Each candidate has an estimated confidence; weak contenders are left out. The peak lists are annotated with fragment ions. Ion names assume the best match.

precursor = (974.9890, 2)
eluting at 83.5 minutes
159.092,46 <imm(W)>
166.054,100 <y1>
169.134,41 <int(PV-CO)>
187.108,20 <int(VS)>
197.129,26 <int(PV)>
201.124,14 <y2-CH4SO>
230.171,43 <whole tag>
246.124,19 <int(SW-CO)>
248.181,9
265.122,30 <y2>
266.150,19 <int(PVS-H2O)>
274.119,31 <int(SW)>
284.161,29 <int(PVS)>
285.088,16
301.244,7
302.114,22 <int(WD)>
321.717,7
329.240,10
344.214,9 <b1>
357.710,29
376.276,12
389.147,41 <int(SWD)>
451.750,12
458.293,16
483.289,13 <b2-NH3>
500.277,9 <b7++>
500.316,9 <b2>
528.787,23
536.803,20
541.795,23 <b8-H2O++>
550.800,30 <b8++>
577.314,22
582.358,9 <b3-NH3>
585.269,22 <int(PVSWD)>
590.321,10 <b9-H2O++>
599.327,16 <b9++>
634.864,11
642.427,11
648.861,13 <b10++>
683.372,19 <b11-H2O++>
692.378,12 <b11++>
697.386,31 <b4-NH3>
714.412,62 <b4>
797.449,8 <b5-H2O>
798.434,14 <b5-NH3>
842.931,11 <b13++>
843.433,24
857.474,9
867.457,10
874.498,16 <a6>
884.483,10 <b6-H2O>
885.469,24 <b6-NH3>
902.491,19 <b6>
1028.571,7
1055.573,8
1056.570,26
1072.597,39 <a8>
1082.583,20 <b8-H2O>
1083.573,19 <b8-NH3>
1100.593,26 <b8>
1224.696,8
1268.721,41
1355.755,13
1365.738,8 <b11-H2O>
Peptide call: (+229.16)-NRVDTSPTPVSWDVM(+15.99)
Confidence: 0.99
Lower-ranked matches: n/a
Modified residues: a TMT 6/10/11-plex tag on the N-terminus and oxidation on M15
Formula: C81[13C]4H134N21[15N]O28S
Precursor mass error: +3.7 ppm
Share of listed intensity explained: 74%
Bonds covered: 11 of 14
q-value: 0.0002
Peptide ends: one end was not made by the enzyme
Residues whose order the peaks leave open: V3-D4, T5-S6, W12-D13

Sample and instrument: The biological material was derived from Mus musculus. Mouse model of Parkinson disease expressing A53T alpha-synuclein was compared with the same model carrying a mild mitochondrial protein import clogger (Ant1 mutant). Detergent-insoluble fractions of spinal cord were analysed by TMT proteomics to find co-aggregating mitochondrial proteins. The peptides come from proteins digested with trypsin. The mass spectrometer used for acquisition was Orbitrap Fusion Lumos.